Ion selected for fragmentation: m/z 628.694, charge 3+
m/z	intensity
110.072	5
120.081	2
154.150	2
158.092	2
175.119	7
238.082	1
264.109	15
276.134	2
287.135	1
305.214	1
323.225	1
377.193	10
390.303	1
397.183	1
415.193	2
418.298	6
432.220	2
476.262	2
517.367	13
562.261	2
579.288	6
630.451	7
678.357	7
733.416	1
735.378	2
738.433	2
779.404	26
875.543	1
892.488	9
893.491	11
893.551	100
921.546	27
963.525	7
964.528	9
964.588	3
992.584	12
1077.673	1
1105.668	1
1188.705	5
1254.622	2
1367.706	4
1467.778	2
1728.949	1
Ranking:
- (tmtpro)-LVIN(-nh3)GHAITVFQER (prob. 70%)
Neutral mass: 1883.060 Da
Marked peaks:
ion	m/z
H immonium	110.072
F immonium	120.081
y1-17	158.092
y1	175.119
int. FQ	276.134
y2-17	287.135
cleaved tag	305.214
a1	390.303
y3-17	415.193
b1	418.298
y3	432.220
b2	517.367
y4-17	562.261
y4	579.288
b3	630.451
y5	678.357
y6	779.404
y7	892.488
a6	893.551
b6	921.546
y8	963.525
a7	964.588
b7	992.584
a8	1077.673
b8	1105.668
b9-18	1188.705
y11	1254.622
y12	1367.706

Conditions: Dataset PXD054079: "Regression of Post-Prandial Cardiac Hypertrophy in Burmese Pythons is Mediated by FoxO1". Sample: Python bivittatus. Sample details: material: heart ventricle tissue; mixed: pooled feeding timepoints (TMT multiplex). Protease for the digest: trypsin. Spectrometer: Q Exactive HF-X. Fragments with a clear isotope pattern were recalculated as singly charged ions.